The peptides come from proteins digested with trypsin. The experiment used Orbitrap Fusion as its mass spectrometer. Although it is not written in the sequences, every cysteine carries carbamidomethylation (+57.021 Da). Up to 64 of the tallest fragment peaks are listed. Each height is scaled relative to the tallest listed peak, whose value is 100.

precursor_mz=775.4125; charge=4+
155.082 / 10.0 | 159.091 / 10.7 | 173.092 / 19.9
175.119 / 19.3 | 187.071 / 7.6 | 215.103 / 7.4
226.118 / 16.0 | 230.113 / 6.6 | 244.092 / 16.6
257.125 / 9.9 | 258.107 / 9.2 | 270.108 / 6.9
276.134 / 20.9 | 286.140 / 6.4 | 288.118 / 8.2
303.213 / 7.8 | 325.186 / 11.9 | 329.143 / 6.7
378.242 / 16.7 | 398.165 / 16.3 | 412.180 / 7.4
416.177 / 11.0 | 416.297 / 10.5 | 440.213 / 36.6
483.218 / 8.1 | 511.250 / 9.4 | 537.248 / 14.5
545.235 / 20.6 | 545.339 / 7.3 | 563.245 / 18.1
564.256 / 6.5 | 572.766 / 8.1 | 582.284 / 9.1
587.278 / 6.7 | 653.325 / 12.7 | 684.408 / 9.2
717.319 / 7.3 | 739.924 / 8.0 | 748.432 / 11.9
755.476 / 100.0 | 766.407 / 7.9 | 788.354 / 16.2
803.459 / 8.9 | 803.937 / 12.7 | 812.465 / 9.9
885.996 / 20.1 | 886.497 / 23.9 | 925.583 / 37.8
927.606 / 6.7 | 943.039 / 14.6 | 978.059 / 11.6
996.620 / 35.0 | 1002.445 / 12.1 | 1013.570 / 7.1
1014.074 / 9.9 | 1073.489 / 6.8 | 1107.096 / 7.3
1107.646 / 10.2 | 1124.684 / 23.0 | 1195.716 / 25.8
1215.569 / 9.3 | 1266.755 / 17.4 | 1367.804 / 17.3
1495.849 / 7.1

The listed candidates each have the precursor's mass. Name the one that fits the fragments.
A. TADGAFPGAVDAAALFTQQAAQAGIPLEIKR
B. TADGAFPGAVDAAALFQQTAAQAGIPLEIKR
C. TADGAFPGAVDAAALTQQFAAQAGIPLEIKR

TADGAFPGAVDAAALFQQTAAQAGIPLEIKR, listed as B. b and y ions matched: 24 for A, 28 for B and 23 for C.

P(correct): 99%
Explained peaks: b2-H2O (155.082), b2 (173.092), y1 (175.119), int AD (187.071), int VD (215.103), int PGA (226.118), int QT (230.113), int ADG (244.092), int QQ (257.125), int DAA (258.107), b3-H2O (270.108), int FQ (276.134), int AVD (286.140), b3 (288.118), y2 (303.213), int PGAV (325.186), int DAAA (329.143), y6(2+) (378.242), b5-H2O (398.165), b5 (416.177), y3 (416.297), int PGAVD (440.213), int PGAVDA (511.250), b6-H2O (545.235), y4 (545.339), b6 (563.245), y13(2+) (684.408), b8 (717.319), y14-NH3(2+) (739.924), y14(2+) (748.432), y6 (755.476), b9 (788.354), y15-H2O(2+) (803.459), y15(2+) (812.465), y16(2+) (885.996), y16(2+) iso1 (886.497), y8 (925.583), y18(2+) (978.059), y9 (996.620), b11 (1002.445), y19(2+) (1013.570), y19(2+) iso1 (1014.074), b12 (1073.489), y10-NH3 (1107.646), y10 (1124.684), y11 (1195.716), b14 (1215.569), y12 (1266.755), y13 (1367.804), y14 (1495.849)